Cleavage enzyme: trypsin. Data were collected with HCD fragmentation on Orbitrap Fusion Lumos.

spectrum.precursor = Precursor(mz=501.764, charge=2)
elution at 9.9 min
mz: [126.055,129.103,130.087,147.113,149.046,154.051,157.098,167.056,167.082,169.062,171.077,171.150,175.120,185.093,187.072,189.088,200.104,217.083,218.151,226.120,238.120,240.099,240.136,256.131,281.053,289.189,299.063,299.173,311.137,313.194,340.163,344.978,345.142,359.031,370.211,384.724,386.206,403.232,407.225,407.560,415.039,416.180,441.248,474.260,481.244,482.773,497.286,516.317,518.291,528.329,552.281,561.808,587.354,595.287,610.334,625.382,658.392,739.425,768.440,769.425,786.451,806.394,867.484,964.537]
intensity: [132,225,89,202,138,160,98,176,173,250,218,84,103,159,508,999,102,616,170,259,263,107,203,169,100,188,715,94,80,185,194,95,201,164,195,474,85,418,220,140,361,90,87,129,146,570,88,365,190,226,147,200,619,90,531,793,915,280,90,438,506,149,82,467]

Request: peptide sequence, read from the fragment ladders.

The uncharged mass of the precursor at m/z 501.764 (2+) is 1001.513 Da.

y series, C-terminal end first, starting from the mass of water plus a proton (19.018):
y1 147.113: +128.095 = K
y2 218.151: +71.038 = A
y3 289.189: +71.038 = A
y4 403.232: +114.043 = N
y5 516.317: +113.085 = L/I
y6 587.354: +71.037 = A
y7 658.392: +71.038 = A
y8 786.451: +128.059 = Q
Mass difference, last y ion to MH+: 216.07 = maybe D + T, or E + S; order not shown

The b-ion series, read from the N-terminus, with a start of 1.007 (one proton):
b2 217.083: +216.076 = maybe D + T, or E + S; order not shown
b3 345.142: +128.059 = Q
b4 416.180: +71.038 = A

These singly charged ions give only part of the sequence: [216.076 Da]QAALNAAK. Mass does not tell L from I, so L stands for either.

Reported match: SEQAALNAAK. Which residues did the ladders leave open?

The gap of 216.076 is SE, calculated 216.075.
Its calculated mass is 1001.514 Da, and the precursor gives 1001.513.

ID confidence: confident
Annotated peaks:
- 129.103: y1-H2O
- 130.087: y1-NH3
- 147.113: y1
- 189.088: a2
- 217.083: b2
- 218.151: y2
- 289.189: y3
- 299.173: internal ALN
- 345.142: b3
- 370.211: internal AALN
- 386.206: y4-NH3
- 403.232: y4
- 416.180: b4
- 516.317: y5
- 587.354: y6
- 658.392: y7
- 769.425: y8-NH3
- 786.451: y8